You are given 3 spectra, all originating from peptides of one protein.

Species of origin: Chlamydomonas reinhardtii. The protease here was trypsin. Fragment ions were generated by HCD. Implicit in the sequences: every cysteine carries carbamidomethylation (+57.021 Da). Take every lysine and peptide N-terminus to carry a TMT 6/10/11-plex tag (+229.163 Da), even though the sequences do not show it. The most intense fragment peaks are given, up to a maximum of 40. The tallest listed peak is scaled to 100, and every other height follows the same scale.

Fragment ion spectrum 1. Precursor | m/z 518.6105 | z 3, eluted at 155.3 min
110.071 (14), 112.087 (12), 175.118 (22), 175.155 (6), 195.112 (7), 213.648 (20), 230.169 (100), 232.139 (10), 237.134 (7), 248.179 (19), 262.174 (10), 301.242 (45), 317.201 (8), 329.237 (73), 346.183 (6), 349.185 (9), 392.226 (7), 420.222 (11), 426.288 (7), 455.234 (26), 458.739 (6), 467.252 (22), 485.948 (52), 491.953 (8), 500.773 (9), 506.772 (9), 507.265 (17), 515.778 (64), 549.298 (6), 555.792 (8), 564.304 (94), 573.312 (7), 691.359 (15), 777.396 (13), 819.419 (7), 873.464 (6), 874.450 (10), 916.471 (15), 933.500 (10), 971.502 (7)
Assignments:
ion	m/z
whole tag	230.17
y12-H3PO4++	564.30
b1	329.24
y11-H3PO4++	515.78
precursor-H3PO4+++	485.95
a1	301.24
y5-H3PO4	455.23
y10-H3PO4++	467.25
y1	175.12
immonium R-NH3	112.09
int(PPPGA)	420.22
y10-H3PO4	933.50
y2	232.14
int(PPPG)	349.19
b2	426.29
int(PP)	195.11
Peptide matches:
1. VPPPGAPRPGS[Phospho]GR 0.99

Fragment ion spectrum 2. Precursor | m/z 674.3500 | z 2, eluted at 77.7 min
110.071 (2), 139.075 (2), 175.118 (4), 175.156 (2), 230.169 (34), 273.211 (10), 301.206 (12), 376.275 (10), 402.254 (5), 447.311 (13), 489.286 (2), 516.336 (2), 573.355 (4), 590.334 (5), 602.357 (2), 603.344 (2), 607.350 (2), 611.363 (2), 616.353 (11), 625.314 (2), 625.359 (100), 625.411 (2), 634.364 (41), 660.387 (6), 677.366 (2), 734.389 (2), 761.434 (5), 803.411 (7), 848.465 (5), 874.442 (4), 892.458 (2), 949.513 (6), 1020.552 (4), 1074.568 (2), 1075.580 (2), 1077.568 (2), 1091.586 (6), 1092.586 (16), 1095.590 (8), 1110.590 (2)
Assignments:
ion	m/z
precursor-H3PO4++	625.36
whole tag	230.17
y2	447.31
b1	301.21
a1	273.21
y1	376.28
b7-H3PO4	803.41
y8-H3PO4	949.51
y5-H3PO4	660.39
y7-H3PO4	848.47
b2	402.25
y6-H3PO4	761.43
b4	590.33
y4-H3PO4	573.36
b8-H3PO4	874.44
b6	734.39
y3-H3PO4	516.34
b5	677.37
b3	489.29
Peptide matches:
1. ATSTSGS[Phospho]AK 0.99

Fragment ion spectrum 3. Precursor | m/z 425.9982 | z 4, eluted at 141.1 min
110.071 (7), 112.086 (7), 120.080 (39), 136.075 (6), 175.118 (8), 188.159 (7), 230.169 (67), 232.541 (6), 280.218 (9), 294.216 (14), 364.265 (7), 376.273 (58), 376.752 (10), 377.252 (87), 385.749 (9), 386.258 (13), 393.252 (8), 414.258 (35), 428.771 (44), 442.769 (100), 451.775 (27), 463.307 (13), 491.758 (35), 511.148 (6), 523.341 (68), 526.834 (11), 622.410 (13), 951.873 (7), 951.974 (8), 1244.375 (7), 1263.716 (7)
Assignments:
ion	m/z
b6-H3PO4++	442.77
y2	523.34
whole tag	230.17
y1	376.27
immonium F	120.08
b6++	491.76
b5-H3PO4++	414.26
b1++	294.22
y3	622.41
b4-H3PO4++	385.75
Peptide matches:
1. KGGS[Phospho]GGPVFK 0.99

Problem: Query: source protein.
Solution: SAM domain-containing protein (CHLRE_01g004550v5, A0A2K3E531).

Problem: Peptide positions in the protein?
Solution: ATSTSGSAK (123-131), KGGSGGPVFK (512-521), VPPPGAPRPGSGR (580-592).

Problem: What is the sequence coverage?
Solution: They account for 32 of the protein's 1306 residues (2%).